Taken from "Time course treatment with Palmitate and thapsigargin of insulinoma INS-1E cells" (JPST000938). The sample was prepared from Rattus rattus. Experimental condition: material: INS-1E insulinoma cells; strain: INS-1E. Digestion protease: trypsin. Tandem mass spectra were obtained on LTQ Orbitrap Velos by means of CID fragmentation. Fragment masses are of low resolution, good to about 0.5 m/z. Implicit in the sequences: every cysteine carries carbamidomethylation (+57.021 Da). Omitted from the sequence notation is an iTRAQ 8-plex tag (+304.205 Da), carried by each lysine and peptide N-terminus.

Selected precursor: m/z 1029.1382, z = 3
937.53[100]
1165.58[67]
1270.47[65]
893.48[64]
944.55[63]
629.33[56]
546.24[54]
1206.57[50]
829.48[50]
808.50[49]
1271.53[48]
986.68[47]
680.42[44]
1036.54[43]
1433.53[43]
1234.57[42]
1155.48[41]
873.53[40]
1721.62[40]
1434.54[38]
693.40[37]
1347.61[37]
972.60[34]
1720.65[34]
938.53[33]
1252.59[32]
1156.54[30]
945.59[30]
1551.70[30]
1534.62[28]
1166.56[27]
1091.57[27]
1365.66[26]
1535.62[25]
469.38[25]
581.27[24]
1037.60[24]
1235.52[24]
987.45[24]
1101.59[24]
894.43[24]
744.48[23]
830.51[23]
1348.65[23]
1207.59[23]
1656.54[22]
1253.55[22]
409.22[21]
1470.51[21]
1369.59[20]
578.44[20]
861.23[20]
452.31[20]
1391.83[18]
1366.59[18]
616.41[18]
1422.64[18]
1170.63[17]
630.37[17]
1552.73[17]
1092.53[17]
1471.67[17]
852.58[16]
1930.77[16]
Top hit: M(+15.99)EVQEVESLGETYDFDSIM(+15.99)HYAR
Reliability: confident
Modifications: oxidation on M1 and oxidation on M19
Formula: C126[13C]7H201N32[15N]O47S2
Monoisotopic mass: 3084.3999 Da
Share of listed intensity explained: 67%
Bond coverage: 18 of 22
Precursor neutral mass: 3084.393 Da
Marked peaks:
y3 409.22
b1 452.31
b5^2+ 469.38
y4 546.24
y9^2+ 578.44
b2 581.27
b3 680.42
y5 693.40
b4 808.50
y14^2+ 861.23
y7 893.48
y7 isotope 894.43
b5 937.53
b5 isotope 938.53
b6 1036.54
b6 isotope 1037.60
y9 1155.48
y9 isotope 1156.54
b7 1165.58
b7 isotope 1166.56
b8-18 1234.57
b8-18 isotope 1235.52
b8 1252.59
b8 isotope 1253.55
y10 1270.47
y10 isotope 1271.53
b9-18 1347.61
b9-18 isotope 1348.65
b9 1365.66
b9 isotope 1366.59
b10 1422.64
y11 1433.53
y11 isotope 1434.54
y12 1534.62
y12 isotope 1535.62
b11 1551.70
b11 isotope 1552.73
y14 1720.65
y14 isotope 1721.62
b14 1930.77